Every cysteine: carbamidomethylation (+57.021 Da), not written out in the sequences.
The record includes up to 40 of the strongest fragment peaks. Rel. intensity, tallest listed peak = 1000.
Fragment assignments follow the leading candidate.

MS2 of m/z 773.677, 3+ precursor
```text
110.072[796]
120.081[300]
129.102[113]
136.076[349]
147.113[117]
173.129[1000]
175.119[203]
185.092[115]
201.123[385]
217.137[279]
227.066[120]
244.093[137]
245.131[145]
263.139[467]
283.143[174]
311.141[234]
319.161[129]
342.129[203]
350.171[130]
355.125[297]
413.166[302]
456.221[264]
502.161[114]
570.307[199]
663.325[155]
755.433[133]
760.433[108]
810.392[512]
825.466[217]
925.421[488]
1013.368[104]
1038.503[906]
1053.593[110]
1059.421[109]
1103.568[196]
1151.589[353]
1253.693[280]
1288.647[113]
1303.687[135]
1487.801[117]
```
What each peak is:
mz,ion
110.07,imm. H
120.08,imm. F
136.08,imm. Y
175.12,y1
227.07,b2-NH3
244.09,b2
355.13,b3-NH3
502.16,b4-NH3
663.33,y5
810.39,y6
925.42,y7
1013.37,b8-H2O
1038.50,y8
1151.59,y9
1288.65,y10
Candidate sequences: {"QDQM(ox)YDFSHILDFCSQLR": "probable, 90%"}
Modified residues: oxidation on M4
Formula: C100H147N27O33S2
Calculated monoisotopic mass: 2318.0096 Da
Matched intensity: 47%
Bonds covered: 8 of 17

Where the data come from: Species in the dataset: Spodoptera frugiperda and Trichoplusia ni. The sample: strain: Sf21; material: cells; extract: tryptic peptides, high pH reversed-phase prefractionated; method: MaxQuant Andromeda peak list, HCD FTMS. The proteins had been digested by trypsin. Fragment m/z values are singly charged equivalents where a charge could be assigned, and as recorded otherwise.